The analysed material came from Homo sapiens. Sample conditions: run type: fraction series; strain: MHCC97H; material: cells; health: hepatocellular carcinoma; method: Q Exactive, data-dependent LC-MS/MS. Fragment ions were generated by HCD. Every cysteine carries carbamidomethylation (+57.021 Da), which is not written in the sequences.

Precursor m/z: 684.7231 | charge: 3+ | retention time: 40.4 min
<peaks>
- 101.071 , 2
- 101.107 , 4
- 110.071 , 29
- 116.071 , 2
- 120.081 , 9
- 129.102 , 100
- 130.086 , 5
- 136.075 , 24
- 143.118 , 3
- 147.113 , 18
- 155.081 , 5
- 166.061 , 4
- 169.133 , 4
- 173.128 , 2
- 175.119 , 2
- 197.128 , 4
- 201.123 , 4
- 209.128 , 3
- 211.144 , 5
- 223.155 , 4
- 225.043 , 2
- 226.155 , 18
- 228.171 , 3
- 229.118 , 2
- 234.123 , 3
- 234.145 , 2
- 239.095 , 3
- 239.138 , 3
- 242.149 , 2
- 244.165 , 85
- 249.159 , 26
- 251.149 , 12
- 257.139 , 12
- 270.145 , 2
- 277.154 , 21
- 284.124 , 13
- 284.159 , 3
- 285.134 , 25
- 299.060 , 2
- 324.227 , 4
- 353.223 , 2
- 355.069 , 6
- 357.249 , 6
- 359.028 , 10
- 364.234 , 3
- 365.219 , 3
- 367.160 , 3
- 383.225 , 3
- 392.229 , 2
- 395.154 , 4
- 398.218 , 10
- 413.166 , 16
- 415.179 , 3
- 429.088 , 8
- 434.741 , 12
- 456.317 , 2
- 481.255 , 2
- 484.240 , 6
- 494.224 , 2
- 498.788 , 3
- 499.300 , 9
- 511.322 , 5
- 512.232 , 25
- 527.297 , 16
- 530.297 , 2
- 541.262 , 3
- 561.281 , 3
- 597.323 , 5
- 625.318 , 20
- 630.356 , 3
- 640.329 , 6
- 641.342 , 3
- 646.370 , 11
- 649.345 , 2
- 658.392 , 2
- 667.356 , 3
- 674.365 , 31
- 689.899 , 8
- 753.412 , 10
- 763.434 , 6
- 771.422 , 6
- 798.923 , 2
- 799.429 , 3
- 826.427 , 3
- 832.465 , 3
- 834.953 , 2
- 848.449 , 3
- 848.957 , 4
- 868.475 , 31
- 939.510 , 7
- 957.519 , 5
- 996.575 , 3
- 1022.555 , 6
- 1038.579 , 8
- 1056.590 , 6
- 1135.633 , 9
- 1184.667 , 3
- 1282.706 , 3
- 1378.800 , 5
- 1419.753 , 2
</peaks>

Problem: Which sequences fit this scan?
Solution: YLIHFPVSVKPGEEVIPK [0.99]

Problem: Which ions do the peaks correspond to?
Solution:
ion	m/z
imm. K	101.107
imm. H	110.071
imm. F	120.081
y1-H2O	129.102
y1-NH3	130.086
imm. Y	136.075
y1	147.113
int. PG	155.081
int. PV-CO	169.133
int. PV	197.128
int. EV-CO	201.123
int. IP	211.144
int. IH-CO	223.155
y2-H2O	226.155
int. VK	228.171
int. EV	229.118
y2	244.165
a2	249.159
int. IH	251.149
int. HF-CO	257.139
b2	277.154
int. PGE	284.124
int. PVS	284.159
int. HF	285.134
y3	357.249
int. LIH	364.234
int. IHF	398.218
int. PGEE	413.166
int. GEEV	415.179
y8^2+	434.741
y4	456.317
int. HFPV	481.255
y9^2+	498.788
a4	499.300
int. PVSVK	511.322
int. PGEEV	512.232
b4	527.297
int. PGEEVI	625.318
a5	646.370
b5	674.365
y13^2+	689.899
b6-H2O	753.412
y14^2+	763.434
b6	771.422
b14^2+	798.923
b14^2+ iso1	799.429
y8	868.475
b8-H2O	939.510
b8	957.519
y9	996.575
b9-H2O	1038.579
b9	1056.590
y13	1378.800